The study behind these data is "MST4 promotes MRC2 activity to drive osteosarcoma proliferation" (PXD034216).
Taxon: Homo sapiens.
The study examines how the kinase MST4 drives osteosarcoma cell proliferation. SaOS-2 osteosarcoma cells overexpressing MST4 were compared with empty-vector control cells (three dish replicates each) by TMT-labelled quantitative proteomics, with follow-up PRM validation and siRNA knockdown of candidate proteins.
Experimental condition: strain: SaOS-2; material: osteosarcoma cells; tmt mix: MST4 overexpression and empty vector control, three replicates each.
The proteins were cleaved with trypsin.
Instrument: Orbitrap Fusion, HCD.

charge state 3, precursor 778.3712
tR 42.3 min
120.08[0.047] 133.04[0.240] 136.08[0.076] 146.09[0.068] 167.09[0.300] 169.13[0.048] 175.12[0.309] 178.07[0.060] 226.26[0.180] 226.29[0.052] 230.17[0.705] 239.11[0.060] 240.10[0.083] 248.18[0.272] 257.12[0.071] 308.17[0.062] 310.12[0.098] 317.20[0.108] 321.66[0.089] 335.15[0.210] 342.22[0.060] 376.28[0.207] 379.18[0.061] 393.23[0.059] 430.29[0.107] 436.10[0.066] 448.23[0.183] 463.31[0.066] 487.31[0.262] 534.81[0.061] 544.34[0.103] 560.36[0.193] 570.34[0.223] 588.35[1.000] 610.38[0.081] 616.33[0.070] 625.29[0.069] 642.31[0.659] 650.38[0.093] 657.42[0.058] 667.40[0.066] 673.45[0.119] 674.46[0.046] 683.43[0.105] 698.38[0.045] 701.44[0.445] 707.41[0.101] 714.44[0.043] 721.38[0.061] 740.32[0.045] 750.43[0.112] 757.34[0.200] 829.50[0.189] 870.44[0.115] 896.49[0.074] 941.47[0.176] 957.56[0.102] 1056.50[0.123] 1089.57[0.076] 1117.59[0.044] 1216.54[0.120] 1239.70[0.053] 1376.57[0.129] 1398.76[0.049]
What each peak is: {"C(cam) immonium": 133.04, "y1": 175.12, "cleaved tag": 230.17, "QQ internal": 257.12, "H(cam)L internal": 308.17, "DH(cam) internal": 310.12, "b1": 317.20, "y4(2+)": 321.66, "y2": 335.15, "y5(2+)": 379.18, "b2": 430.29, "C(cam)C(cam)D internal": 436.10, "y3": 448.23, "b3": 487.31, "a4": 560.36, "b4-H2O": 570.34, "b4": 588.35, "y4-NH3": 625.29, "y4": 642.31, "a5": 673.45, "b5-H2O": 683.43, "b5": 701.44, "y5-NH3": 740.32, "y5": 757.34, "b6": 829.50, "y6": 870.44, "y7": 941.47, "b7": 957.56, "y8": 1056.50, "b8": 1117.59, "y9": 1216.54, "y10": 1376.57}
Candidate sequences:
1) (tmt)-SLGTIQQC(cam)C(cam)DAIDH(cam)LC(cam)R	good, 90%
Calculated monoisotopic mass: 2332.0925 Da | Precursor error: -0.3 ppm | Intensity explained: 70% | Backbone bonds with an ion: 16 of 16 | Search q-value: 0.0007 | From protein: DNA-dependent protein kinase catalytic subunit (PRKDC, P78527) | Residues: 1120-1136 | Taxon: Homo sapiens